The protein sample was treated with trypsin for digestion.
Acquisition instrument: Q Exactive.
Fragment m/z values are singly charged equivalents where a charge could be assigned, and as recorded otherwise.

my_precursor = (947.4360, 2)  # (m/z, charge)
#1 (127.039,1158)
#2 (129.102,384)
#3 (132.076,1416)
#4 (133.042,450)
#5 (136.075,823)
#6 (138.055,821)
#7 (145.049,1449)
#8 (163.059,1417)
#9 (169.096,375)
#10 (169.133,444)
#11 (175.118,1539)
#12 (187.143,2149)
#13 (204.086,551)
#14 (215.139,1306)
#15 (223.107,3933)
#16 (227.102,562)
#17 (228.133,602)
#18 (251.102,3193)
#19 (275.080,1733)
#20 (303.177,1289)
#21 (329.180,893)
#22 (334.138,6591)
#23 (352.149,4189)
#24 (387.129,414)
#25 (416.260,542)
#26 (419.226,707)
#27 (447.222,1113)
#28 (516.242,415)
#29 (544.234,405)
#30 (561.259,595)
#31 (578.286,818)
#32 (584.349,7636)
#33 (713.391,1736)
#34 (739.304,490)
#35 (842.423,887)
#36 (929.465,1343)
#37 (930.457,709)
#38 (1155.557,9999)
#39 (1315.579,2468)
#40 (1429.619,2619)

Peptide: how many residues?
16 residues.

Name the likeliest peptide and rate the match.
SYTINC[Carbamidomethyl]PESEEPALQR (0.99)

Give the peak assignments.
175.12 -> y1 | 303.18 -> y2 | 416.26 -> y3 | 584.35 -> y5 | 713.39 -> y6 | 929.47 -> y8 | 1155.56 -> y10 | 578.29 -> y10++ | 1315.58 -> y11 | 1429.62 -> y12 | 251.10 -> b2 | 352.15 -> b3 | 739.30 -> b6 | 334.14 -> b3-H2O | 447.22 -> b4-H2O | 561.26 -> b5-H2O | 223.11 -> a2 | 169.10 -> PA internal | 187.14 -> TI-CO internal | 215.14 -> TI internal | 227.10 -> PE internal | 228.13 -> IN internal | 275.08 -> NC[Carbamidomethyl] internal | 329.18 -> TIN internal | 387.13 -> C[Carbamidomethyl]PE internal | 133.04 -> imm C(cam) | 136.08 -> imm Y

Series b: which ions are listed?
b2, b3 and b6.

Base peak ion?
m/z 1155.557 is due to y10, that is, the last 10 residues (PESEEPALQR), charge 1+.

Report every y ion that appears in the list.
y1, y2, y3, y5, y6, y8, y10, y11 and y12.

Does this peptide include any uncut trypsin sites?
None present.